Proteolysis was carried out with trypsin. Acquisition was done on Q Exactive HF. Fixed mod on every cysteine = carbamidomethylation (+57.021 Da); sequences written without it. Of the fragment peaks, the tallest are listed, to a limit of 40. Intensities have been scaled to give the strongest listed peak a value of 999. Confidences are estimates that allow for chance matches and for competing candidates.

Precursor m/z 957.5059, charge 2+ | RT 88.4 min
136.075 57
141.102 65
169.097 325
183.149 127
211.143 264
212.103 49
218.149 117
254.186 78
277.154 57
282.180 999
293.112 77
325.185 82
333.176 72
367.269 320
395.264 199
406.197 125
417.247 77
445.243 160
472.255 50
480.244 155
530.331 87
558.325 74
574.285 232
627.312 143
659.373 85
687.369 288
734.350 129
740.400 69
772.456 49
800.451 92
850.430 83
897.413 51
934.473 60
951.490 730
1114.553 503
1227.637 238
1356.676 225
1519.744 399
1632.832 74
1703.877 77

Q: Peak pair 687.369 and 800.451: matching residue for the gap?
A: The match is leucine or isoleucine (L/I): gap 113.082, residue mass 113.084.

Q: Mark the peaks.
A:
mz,ion
218.149,y2 +AK
333.176,y3 +D
480.244,y4 +F
627.312,y5 +F
740.400,y6 +L
951.490,y8 +PN
1114.553,y9 +Y
1227.637,y10 +I
1356.676,y11 +E
1519.744,y12 +Y
1632.832,y13 +I
1703.877,y14 +A
211.143,b2 +LP
282.180,b3 +A
395.264,b4 +I
558.325,b5 +Y
687.369,b6 +E
800.451,b7 +I
934.473,y8-NH3
183.149,a2
254.186,a3
367.269,a4
530.331,a5
659.373,a6
772.456,a7
141.102,internal-PA-CO
169.097,internal-PA
212.103,internal-PN
277.154,internal-IY
293.112,internal-YE
325.185,internal-PNL
406.197,internal-IYE
445.243,internal-PAIY
472.255,internal-PNLF
574.285,internal-PAIYE
734.350,internal-PNLFFD
136.075,imm(Y)

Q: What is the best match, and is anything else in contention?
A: LPAIYEIYPNLFFDAK
Reliability: 99%

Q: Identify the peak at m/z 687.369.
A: m/z 687.369 is labelled b6, which refers to the first 6 residues (LPAIYE), charge 1+.